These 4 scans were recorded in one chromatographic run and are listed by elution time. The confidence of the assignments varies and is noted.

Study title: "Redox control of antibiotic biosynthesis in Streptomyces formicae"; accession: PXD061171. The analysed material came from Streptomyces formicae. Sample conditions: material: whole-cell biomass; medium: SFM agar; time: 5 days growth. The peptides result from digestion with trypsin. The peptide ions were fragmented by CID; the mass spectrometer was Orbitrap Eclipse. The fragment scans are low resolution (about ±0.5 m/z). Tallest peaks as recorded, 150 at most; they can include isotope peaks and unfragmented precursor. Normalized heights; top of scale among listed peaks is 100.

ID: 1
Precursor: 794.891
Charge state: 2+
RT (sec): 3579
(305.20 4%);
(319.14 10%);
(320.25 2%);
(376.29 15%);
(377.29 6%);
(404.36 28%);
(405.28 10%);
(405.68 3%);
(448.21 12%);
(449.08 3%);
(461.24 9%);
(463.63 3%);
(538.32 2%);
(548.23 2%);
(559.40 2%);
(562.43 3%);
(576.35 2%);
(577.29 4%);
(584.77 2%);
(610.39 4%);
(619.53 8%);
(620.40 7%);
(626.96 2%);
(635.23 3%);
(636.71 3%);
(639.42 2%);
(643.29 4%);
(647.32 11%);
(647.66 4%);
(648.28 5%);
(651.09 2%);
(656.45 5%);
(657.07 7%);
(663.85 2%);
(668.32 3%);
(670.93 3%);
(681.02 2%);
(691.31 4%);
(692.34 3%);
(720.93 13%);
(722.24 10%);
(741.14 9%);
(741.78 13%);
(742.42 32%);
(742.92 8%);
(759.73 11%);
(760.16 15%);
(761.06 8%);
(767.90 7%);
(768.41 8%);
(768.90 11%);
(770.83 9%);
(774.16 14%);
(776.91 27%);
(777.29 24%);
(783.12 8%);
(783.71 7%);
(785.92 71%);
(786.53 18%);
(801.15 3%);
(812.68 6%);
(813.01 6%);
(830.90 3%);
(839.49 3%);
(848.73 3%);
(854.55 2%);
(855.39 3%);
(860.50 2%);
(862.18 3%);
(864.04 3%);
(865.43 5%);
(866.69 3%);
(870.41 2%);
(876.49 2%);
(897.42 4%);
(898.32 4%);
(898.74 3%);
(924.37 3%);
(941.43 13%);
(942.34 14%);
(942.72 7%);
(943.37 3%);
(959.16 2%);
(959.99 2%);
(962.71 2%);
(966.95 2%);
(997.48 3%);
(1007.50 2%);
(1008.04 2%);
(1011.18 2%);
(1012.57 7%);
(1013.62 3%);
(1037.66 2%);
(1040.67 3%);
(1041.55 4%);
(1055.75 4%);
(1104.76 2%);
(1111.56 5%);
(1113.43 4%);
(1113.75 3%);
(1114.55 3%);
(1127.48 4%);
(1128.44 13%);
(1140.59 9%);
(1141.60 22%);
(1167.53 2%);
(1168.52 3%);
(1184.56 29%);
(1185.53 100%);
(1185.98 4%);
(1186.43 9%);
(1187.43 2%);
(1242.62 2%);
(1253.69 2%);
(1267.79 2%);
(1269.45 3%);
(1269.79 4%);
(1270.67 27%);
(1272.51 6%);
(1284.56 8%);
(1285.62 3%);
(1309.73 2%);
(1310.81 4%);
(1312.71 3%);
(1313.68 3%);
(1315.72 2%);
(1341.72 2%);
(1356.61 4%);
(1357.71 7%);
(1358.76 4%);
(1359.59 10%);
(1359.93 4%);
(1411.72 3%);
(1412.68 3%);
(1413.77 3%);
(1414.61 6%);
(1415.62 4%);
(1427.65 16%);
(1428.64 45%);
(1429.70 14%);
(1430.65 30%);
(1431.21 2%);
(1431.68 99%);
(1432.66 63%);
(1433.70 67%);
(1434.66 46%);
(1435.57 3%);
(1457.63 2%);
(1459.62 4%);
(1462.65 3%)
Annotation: no assignments
Sequences that fit: unidentified

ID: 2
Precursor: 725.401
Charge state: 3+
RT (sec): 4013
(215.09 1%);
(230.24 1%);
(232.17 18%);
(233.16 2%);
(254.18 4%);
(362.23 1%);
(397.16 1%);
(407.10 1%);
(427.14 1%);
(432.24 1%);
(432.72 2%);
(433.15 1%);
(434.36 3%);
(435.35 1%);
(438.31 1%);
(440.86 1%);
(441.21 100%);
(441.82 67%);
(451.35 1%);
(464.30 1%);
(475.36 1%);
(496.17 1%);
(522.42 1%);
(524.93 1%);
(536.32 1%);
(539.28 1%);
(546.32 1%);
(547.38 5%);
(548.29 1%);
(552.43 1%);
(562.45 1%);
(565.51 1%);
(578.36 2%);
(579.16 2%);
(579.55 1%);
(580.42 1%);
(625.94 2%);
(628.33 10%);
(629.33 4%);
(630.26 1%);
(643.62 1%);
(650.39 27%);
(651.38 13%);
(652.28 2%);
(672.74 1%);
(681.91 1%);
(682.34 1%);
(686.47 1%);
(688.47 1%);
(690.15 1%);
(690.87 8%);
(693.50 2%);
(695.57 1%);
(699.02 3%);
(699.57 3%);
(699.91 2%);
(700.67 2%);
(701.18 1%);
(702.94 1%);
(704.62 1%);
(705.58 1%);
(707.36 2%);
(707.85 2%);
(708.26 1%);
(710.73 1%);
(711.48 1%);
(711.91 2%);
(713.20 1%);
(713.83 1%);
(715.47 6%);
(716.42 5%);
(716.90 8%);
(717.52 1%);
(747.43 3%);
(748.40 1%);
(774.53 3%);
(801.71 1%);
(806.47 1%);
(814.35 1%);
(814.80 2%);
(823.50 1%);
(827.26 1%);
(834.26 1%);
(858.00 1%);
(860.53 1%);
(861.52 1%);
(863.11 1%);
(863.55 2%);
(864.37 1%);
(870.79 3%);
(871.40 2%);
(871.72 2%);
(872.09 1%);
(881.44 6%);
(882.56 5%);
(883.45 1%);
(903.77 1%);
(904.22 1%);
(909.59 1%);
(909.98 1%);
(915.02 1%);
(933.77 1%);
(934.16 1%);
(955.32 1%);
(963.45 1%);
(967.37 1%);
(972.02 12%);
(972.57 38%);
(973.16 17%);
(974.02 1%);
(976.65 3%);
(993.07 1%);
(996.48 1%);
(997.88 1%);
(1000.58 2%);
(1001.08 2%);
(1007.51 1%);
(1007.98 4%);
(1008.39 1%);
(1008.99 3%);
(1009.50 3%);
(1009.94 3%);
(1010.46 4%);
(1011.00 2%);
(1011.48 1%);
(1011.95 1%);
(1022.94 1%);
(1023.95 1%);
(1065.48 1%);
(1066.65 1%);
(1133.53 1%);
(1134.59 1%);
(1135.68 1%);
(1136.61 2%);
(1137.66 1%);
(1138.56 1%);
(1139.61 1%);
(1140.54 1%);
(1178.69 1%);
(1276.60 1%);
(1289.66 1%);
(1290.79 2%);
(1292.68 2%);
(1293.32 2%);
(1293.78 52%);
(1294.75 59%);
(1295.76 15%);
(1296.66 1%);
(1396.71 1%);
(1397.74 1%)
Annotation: 232.17 -> y2, 434.36 -> b1, 435.35 -> b1 isotope, 441.21 -> y8 2+, 547.38 -> b2, 548.29 -> b2 isotope, 628.33 -> y6, 629.33 -> y6 isotope, 715.47 -> b4, 863.55 -> y8-H2O, 864.37 -> y8-H2O isotope, 881.44 -> y8, 972.02 -> b16 2+, 1293.78 -> b10
Sequences that fit:
* [+304.2071]-ELPAPGPVLDPRPSPDGR, 0.85
* another sequence or form, 0.15
PTMs: a TMTpro tag on the N-terminus
Calculated mass: 2173.1816 Da
Explained intensity: 34%
Backbone bonds with an ion: 6 of 17
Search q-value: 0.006

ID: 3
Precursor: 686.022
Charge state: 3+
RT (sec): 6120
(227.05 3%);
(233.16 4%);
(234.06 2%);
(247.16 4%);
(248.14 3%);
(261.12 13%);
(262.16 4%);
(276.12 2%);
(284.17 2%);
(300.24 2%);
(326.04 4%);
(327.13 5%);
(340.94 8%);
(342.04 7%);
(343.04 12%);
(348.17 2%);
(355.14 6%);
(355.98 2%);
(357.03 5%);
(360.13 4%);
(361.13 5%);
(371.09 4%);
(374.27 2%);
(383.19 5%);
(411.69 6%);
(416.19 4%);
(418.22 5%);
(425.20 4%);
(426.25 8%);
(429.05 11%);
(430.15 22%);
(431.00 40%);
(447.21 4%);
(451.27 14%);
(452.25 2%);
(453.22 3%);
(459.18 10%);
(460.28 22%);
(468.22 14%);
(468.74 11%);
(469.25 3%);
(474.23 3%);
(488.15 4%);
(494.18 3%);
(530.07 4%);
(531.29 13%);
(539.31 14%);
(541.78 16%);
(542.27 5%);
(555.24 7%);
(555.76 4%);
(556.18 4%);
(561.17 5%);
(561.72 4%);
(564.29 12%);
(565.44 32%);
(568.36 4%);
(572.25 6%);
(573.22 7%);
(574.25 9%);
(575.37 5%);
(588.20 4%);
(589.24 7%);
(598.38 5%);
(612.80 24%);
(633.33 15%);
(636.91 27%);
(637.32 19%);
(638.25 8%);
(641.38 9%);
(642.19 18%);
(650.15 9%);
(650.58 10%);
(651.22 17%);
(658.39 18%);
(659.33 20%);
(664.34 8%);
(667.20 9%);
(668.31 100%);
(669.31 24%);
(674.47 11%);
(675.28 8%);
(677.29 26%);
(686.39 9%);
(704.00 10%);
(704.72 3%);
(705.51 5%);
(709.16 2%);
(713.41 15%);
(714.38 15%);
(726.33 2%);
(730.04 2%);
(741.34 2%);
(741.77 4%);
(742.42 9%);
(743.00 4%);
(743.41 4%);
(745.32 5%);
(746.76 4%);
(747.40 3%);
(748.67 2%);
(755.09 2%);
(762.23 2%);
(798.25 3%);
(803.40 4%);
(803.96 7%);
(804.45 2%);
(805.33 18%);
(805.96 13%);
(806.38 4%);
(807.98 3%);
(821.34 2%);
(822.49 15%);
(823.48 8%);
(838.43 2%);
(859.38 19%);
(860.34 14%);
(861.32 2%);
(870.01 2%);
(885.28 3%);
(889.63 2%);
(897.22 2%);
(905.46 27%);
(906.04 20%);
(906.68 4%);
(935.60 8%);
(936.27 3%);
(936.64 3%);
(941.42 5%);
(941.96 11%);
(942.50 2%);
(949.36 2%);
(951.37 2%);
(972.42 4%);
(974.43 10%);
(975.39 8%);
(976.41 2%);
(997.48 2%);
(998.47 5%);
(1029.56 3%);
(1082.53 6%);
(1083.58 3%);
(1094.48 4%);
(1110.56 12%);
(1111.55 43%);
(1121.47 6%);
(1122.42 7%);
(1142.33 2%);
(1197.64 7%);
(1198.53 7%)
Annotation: 416.19 -> y3, 418.22 -> b1, 430.15 -> y7 2+, 565.44 -> b2, 633.33 -> y5, 822.49 -> b4, 823.48 -> b4 isotope, 859.38 -> y7, 935.60 -> b5, 941.96 -> b13 2+, 974.43 -> y8, 1121.47 -> y9, 1197.64 -> b7, 1198.53 -> b7 isotope
Sequences that fit:
* [+304.2071]-LFQELFDPEGC[+57.0215]QIR, 0.90
PTMs: a TMTpro tag on the N-terminus and carbamidomethylation on C11
Calculated mass: 2055.0420 Da
Explained intensity: 13%
Backbone bonds with an ion: 9 of 13
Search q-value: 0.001

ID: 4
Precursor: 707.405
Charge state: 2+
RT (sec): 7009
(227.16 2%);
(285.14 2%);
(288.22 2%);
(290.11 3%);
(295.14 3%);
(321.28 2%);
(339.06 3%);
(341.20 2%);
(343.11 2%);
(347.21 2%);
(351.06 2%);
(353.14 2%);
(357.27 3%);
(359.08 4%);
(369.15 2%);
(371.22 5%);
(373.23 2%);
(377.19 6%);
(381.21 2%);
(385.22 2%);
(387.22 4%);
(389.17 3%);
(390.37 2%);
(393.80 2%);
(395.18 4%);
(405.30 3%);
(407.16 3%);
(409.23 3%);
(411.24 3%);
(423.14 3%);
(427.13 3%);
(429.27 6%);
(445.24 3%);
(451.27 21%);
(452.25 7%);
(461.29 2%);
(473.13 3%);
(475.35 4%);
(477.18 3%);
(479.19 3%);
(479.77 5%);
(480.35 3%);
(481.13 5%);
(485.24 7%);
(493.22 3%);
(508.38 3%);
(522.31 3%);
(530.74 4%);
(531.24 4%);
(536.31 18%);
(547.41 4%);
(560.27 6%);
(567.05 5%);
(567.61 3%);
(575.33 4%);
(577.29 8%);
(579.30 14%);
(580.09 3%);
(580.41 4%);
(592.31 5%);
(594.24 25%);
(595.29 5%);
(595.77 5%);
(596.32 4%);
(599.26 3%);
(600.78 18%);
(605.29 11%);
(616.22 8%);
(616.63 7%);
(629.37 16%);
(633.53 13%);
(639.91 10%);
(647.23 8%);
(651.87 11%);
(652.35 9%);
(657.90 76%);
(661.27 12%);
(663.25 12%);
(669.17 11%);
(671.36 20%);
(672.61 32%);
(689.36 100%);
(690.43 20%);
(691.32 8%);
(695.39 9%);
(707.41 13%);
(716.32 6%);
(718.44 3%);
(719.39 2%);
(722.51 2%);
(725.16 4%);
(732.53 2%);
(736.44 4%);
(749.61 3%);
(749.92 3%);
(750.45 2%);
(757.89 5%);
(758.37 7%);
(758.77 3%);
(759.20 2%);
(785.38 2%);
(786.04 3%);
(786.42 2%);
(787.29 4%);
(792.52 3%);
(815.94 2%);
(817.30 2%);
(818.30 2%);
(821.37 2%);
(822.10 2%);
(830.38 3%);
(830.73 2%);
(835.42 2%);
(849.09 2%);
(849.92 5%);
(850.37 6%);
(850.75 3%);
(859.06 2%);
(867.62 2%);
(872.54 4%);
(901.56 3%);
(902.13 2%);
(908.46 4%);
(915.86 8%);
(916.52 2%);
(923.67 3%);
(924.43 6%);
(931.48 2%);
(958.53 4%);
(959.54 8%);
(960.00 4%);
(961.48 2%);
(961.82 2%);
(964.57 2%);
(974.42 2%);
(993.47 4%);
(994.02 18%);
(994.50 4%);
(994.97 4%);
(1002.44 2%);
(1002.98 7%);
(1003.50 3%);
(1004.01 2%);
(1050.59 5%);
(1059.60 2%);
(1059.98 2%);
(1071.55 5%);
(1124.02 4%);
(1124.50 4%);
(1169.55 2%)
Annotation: no assignments
Sequences that fit: unknown